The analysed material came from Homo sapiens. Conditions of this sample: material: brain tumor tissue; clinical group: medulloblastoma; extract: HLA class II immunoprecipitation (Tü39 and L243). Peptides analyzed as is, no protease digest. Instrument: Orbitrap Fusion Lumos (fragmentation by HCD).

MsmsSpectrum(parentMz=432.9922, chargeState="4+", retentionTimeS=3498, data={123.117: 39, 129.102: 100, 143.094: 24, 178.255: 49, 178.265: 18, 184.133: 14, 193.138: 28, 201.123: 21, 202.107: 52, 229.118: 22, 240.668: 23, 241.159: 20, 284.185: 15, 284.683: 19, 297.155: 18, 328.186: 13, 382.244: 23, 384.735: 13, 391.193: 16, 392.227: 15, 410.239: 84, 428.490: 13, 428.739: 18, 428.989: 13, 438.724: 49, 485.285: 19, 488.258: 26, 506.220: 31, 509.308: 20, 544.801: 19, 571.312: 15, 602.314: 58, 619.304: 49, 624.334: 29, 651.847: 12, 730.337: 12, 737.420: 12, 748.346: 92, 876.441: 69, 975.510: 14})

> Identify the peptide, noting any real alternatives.
QGKIVDLVKELDRDT [99%]

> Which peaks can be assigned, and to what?
int. DL-CO (201.123) | int. DL (229.118) | b(3)-NH3 (297.155) | int. IVD (328.186) | y(3) (391.193) | b(4)-NH3 (410.239) | p-H2O++++ (428.490) | p-NH3++++ (428.739) | p-NH3++++ isotope (428.989) | y(7)++ (438.724) | y(8)++ (488.258) | y(4) (506.220) | b(5)-NH3 (509.308) | y(9)++ (544.801) | y(10)++ (602.314) | y(5) (619.304) | b(6)-NH3 (624.334) | y(11)++ (651.847) | y(6)-H2O (730.337) | b(7)-NH3 (737.420) | y(6) (748.346) | y(7) (876.441) | y(8) (975.510)

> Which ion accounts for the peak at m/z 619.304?
The signal at m/z 619.304 corresponds to y(5), namely the last 5 residues (LDRDT), charge 1+.

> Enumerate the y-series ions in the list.
y3, y4, y5, y6, y7, y8, y9, y10 and y11.